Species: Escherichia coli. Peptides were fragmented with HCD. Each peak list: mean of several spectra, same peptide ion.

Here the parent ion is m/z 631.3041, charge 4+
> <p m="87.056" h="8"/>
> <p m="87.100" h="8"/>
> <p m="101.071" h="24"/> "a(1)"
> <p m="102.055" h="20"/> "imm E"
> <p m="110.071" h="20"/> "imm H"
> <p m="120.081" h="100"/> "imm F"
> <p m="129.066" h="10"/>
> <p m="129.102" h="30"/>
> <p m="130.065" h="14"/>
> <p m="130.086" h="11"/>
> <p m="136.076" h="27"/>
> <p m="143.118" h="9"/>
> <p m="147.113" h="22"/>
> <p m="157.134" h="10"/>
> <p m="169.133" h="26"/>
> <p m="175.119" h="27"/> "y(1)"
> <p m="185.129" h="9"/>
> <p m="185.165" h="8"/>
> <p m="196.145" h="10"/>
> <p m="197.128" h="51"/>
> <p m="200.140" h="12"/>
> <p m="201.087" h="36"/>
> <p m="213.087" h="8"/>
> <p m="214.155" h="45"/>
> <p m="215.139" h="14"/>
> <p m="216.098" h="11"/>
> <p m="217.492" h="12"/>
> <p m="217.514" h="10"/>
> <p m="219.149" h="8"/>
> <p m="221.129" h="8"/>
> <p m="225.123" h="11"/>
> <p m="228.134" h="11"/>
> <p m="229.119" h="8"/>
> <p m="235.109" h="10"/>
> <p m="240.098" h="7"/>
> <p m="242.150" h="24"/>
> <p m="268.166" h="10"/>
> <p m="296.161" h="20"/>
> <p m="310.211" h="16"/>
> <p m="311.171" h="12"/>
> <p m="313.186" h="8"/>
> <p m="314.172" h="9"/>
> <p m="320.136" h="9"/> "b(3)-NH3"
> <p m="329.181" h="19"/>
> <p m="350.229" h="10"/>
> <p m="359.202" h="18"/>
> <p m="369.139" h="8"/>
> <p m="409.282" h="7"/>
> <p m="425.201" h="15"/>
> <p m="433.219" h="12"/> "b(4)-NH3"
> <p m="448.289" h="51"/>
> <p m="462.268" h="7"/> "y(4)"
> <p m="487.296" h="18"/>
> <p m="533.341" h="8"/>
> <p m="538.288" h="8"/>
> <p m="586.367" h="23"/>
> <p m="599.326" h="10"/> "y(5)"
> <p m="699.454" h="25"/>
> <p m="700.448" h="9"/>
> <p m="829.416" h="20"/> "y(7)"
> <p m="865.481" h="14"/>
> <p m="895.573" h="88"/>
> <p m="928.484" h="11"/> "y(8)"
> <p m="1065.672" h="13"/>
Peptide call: QHALFSGDDFLN(+0.98)TFVTEHSSIR
ID confidence: probable, 90%
Theoretical neutral mass: 2521.1874 Da | Backbone bonds with an ion: 5 of 21 | Protein: Enterobactin synthase component E (entE, P10378) | Species: Escherichia coli | Order not shown by the fragments: Q1-F14, T16-E17, S19-I21